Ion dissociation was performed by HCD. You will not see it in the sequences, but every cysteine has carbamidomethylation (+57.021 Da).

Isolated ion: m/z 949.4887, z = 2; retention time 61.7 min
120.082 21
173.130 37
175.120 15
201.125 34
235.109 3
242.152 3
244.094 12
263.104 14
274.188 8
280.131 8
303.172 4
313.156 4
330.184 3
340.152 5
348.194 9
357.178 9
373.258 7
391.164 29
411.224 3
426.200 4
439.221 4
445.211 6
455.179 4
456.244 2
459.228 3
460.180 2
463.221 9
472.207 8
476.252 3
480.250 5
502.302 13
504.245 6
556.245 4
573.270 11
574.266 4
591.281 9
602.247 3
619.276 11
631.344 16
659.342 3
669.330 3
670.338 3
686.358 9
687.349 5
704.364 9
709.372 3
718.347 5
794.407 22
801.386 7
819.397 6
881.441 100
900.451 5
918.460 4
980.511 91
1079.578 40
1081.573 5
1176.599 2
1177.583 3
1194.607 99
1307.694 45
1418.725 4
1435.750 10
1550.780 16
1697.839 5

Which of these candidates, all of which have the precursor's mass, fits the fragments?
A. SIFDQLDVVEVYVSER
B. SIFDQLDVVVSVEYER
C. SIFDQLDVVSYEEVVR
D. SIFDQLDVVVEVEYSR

Choose C, SIFDQLDVVSYEEVVR. How many b and y ions does each candidate match? 16 for A, 16 for B, 21 for C and 16 for D.

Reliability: 0.99
Fragment matches: 175.120: y1, 274.188: y2, 373.258: y3, 502.302: y4, 631.344: y5, 794.407: y6, 881.441: y7, 980.511: y8, 1079.578: y9, 1194.607: y10, 1307.694: y11, 1435.750: y12, 1550.780: y13, 1697.839: y14, 201.125: b2, 348.194: b3, 463.221: b4, 591.281: b5, 704.364: b6, 819.397: b7, 918.460: b8, 1176.599: y10-H2O, 1177.583: y10-NH3, 1418.725: y12-NH3, 709.372: y12-H2O²⁺, 330.184: b3-H2O, 445.211: b4-H2O, 573.270: b5-H2O, 686.358: b6-H2O, 801.386: b7-H2O, 900.451: b8-H2O, 173.130: a2, 235.109: int(FD-CO), 242.152: int(QL), 244.094: int(DQ), 263.104: int(FD), 357.178: int(DQL), 391.164: int(FDQ), 456.244: int(QLDV), 472.207: int(DQLD), 504.245: int(IFDQ), 120.082: imm F